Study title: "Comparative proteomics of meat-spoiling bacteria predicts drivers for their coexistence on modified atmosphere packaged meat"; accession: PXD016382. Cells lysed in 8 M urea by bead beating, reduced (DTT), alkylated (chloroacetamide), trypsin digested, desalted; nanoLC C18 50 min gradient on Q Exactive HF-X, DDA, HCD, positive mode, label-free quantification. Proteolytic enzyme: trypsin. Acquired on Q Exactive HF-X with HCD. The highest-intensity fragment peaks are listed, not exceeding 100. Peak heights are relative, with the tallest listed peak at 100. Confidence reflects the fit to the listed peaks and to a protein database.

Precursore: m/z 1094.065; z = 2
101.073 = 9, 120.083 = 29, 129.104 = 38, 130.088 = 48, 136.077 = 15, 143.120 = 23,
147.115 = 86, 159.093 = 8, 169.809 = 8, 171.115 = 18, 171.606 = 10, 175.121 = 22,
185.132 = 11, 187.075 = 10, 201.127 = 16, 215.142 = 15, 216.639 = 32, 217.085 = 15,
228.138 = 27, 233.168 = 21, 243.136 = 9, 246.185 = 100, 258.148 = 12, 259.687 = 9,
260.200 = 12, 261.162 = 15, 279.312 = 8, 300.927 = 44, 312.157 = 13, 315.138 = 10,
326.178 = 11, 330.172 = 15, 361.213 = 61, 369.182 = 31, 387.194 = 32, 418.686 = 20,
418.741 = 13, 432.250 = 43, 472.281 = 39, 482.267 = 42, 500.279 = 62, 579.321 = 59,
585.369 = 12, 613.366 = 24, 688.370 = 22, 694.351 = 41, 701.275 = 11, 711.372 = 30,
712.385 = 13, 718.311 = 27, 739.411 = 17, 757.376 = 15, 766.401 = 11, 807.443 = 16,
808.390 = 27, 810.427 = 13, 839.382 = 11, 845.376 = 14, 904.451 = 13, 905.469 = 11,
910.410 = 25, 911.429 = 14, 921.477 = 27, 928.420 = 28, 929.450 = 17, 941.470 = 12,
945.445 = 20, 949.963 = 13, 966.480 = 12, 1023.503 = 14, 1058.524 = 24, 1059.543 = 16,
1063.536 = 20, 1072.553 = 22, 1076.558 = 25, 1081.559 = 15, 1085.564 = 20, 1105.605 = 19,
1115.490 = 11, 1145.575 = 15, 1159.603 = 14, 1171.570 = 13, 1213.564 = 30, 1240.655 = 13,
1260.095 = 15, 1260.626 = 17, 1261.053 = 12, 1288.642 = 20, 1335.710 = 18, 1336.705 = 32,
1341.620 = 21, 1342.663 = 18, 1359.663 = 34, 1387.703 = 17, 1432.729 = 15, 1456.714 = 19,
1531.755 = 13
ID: GISELITNPGFINLDFADVK, carrying an aluminium ion in place of three protons (+23.958 Da) at an undetermined site (prob. 90%)
Assigned peaks:
ion	m/z
y1	147.115
y2	246.185
y3	361.213
y4	432.250
y5	579.321
y6	718.311
y8	945.445
y9	1058.524
y12	1359.663
b2	171.115
b3	258.148
b4	387.194
b5	500.279
b6	613.366
y1-H2O	129.104
y1-NH3	130.088
y6-NH3	701.275
y8-NH3	928.420
b4-H2O	369.182
b5-H2O	482.267
a2	143.120
a5	472.281
a6	585.369
internal ISE-H2O	312.157
internal ISE	330.172
imm(F)	120.083